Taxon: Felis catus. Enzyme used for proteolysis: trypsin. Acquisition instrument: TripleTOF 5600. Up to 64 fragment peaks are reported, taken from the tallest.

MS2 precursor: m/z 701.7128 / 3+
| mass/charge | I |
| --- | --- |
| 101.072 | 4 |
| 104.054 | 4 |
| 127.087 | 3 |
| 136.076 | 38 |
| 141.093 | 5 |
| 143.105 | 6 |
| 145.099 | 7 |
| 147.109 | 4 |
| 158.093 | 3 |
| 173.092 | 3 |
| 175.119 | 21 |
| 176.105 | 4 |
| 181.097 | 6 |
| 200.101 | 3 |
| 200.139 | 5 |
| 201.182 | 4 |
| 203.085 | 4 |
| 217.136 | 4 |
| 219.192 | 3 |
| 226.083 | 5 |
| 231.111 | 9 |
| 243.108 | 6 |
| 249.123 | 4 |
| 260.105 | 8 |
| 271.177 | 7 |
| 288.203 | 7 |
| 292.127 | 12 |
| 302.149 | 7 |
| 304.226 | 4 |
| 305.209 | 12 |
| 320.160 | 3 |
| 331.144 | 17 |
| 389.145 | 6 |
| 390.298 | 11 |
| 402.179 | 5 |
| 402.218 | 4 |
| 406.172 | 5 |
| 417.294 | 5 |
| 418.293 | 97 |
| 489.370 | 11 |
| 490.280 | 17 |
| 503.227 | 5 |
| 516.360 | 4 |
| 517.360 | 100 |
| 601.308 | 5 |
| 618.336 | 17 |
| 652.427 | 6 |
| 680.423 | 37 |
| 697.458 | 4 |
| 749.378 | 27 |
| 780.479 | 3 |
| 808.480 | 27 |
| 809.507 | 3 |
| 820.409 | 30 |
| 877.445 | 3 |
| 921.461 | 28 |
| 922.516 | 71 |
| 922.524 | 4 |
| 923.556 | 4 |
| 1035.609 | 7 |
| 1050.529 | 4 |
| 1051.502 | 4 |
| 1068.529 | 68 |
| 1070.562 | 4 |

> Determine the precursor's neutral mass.
The value is 2102.117 Da, the product of (m/z − 1.00728) and 3.

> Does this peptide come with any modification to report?
Yes, this peptide carries an iTRAQ 8-plex tag on the N-terminus.

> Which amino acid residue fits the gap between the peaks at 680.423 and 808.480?
Spacing 128.057 -> glutamine (Q), residue mass 128.059.

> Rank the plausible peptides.
1. (itraq8)-LVYQNIFTAMQAMIR (firm, 99%)

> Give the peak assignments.
101.072: immonium Q, 104.054: immonium M, 136.076: immonium Y, 158.093: y1-NH3, 173.092: int(TA), 175.119: y1, 200.101: int(QA), 203.085: int(AM), 231.111: int(FT-H2O), 243.108: int(QN), 249.123: int(FT), 260.105: int(MQ), 271.177: y2-NH3, 288.203: y2, 292.127: int(YQ), 302.149: int(FTA-H2O), 305.209: tag ion, 320.160: int(FTA), 331.144: int(AMQ), 390.298: a1, 402.179: int(AMQA), 402.218: y3-NH3, 406.172: int(YQN), 418.293: b1, 489.370: a2, 490.280: y4, 517.360: b2, 601.308: y5-NH3, 618.336: y5, 652.427: a3, 680.423: b3, 749.378: y6, 808.480: b4, 820.409: y7, 921.461: y8, 922.524: b5, 1035.609: b6, 1050.529: y9-H2O, 1051.502: y9-NH3, 1068.529: y9

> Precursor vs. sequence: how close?
Calc. m/z 701.7181, error -7.5 ppm.

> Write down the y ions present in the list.
y1, y2, y4, y5, y6, y7, y8 and y9.